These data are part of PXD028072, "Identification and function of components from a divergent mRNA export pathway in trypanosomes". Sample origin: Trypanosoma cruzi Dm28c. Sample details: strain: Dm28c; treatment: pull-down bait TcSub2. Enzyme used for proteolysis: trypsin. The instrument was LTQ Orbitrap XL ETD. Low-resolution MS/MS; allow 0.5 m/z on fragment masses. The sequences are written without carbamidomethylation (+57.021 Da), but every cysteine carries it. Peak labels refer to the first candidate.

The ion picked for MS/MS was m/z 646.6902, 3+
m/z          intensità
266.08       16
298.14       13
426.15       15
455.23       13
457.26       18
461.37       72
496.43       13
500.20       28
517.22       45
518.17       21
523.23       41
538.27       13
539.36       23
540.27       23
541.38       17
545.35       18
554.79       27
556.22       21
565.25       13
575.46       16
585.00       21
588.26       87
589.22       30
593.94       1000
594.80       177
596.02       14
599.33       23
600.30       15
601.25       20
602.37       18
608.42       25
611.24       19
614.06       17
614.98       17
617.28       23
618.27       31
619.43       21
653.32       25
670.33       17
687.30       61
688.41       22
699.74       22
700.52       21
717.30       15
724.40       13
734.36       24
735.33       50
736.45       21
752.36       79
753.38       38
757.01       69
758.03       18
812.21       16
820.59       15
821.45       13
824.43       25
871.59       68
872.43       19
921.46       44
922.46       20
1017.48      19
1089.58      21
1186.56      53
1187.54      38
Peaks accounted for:
517.22: y5+
588.26: y6+ +A
687.30: y7+ +V
824.43: y8+ +H
921.46: y9+ +P
461.37: y9++
1089.58: y11+ +PA
1186.56: y12+ +P
593.94: y12++
757.01: y15++ +NLV
871.59: y17++ +TQ
540.27: b5+
653.32: b6+ +L
752.36: b7+ +V
523.23: b5-NH3+
734.36: b7-H2O+
735.33: b7-NH3+
617.28: b12-H2O++
518.17: y5+ M+1
589.22: y6+ M+1
688.41: y7+ M+1
736.45: b7-NH3+ M+1
753.38: b7+ M+1
922.46: y9+ M+1
1187.54: y12+ M+1
Top candidate: PVTQNLVPPAPHVAPSTGR
Estimated confidence: 99%
Also possible: none close
PTMs: none
Chemical formula: C86H140N26O25
Calculated monoisotopic mass: 1937.0483 Da
Precursor error: +0.2 ppm
Matched intensity: 70%
Cleavages seen: 11 of 18
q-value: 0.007
Protein match: C2H2-type domain-containing protein (TCDM_03018, V5BKE4)
Position in protein: 71-89
Taxon: Trypanosoma cruzi
Observed mass: 1937.049 Da